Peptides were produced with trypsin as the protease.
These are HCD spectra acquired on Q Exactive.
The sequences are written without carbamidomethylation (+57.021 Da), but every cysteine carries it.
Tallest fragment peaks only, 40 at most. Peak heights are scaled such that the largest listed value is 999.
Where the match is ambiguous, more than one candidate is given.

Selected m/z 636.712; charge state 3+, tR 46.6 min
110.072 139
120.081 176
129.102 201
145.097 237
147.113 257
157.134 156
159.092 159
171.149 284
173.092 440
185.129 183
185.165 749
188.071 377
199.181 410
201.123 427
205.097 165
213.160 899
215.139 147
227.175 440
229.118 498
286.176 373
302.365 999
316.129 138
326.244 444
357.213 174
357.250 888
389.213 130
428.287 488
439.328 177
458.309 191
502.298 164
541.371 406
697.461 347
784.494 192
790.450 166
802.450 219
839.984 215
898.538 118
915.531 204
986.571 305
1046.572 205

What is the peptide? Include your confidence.
VIILLTDGANNSGVLAPLK
Chance of being right: 99%
Next best: none

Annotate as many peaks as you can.
129.102: y1-H2O, 147.113: y1, 157.134: int(LA-CO), 185.129: int(LA), 185.165: a2, 199.181: int(II-CO), 213.160: b2, 215.139: int(LT), 227.175: int(II), 326.244: b3, 357.250: y3, 428.287: y4, 439.328: b4, 541.371: y5, 697.461: y7, 784.494: y8, 898.538: y9
Probable second peptide in the scan: TAIAIDAIINQK, charge 2, m/z 635.87; its peaks: 173.092: b2, 286.176: b3, 357.213: b4, 389.213: y3, 502.298: y4